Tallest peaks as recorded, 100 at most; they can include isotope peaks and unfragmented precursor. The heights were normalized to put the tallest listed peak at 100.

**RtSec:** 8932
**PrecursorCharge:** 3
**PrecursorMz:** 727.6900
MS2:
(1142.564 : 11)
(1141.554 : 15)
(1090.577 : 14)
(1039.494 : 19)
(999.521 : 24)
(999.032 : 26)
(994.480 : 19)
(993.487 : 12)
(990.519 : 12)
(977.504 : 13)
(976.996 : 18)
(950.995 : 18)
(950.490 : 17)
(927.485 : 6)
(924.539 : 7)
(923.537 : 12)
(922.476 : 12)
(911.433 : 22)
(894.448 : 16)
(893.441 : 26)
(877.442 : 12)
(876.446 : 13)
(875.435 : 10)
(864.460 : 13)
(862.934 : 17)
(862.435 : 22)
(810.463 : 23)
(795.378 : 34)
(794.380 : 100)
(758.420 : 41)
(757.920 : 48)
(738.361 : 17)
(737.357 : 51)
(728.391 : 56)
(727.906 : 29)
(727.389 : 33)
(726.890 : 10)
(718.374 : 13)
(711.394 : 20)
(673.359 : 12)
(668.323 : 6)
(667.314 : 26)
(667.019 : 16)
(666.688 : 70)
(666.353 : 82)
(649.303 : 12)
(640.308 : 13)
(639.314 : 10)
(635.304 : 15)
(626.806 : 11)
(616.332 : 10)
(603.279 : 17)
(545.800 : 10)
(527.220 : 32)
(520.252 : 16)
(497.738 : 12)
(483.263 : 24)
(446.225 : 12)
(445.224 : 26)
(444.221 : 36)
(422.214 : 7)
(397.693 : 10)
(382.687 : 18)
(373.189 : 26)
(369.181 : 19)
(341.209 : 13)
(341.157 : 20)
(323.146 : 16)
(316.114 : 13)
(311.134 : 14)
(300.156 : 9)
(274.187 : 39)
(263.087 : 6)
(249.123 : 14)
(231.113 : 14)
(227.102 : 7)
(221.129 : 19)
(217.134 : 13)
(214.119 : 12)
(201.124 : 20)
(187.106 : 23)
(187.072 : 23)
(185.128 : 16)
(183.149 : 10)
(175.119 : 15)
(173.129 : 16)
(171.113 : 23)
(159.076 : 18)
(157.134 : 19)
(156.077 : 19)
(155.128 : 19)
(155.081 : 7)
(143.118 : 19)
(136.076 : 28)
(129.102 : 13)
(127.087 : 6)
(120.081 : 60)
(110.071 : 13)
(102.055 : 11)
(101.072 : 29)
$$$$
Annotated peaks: y(1) +H (156.077), y(4) +GGA (341.157), y(6) +GE (527.220), y(7) +L (640.308), y(8) +P (737.357), y(8)^2 (369.181), y(9) +G (794.380), y(9)^2 (397.693), y(10) +V (893.441), y(11) +T (994.480), y(12) +F (1141.554), y(13)^2 +Q (635.304), b(3) +GQH (323.146), b(4) +V (422.214), b(7) +TGS (667.314), b(8)^2 +P (382.687), b(9) +F (911.433), b(10) +Q (1039.494), b(10)^2 (520.252), y(10)-H2O (875.435), y(13)-NH3^2 (626.806), b(7)-H2O (649.303), int(LGE) (300.156), int(PFQ) (373.189), immonium Q (101.072), immonium E (102.055), immonium H (110.071), immonium F (120.081), b(7) iso1 (668.323), y(8) iso1 (738.361), y(9) iso1 (795.378), y(10)-H2O iso1 (876.446), y(10)-H2O iso2 (877.442), y(10) iso1 (894.448), y(12) iso1 (1142.564)
Peptide: GQHVTGSPFQFTVGPLGEGGAH at M+1, probable
Modifications: none
Formula: C97H142N28O30
Cleavages seen: 14 of 21
From protein: Filamin-B (FLNB, O75369)
Location: 2173-2194
Observed mass: 2180.048 Da (M+1 peak)

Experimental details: Taxonomy: Homo sapiens. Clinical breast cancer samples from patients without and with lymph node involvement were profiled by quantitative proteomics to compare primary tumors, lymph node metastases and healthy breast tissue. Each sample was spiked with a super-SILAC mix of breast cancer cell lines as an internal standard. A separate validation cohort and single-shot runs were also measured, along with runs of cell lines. Precursor fragmentation: HCD.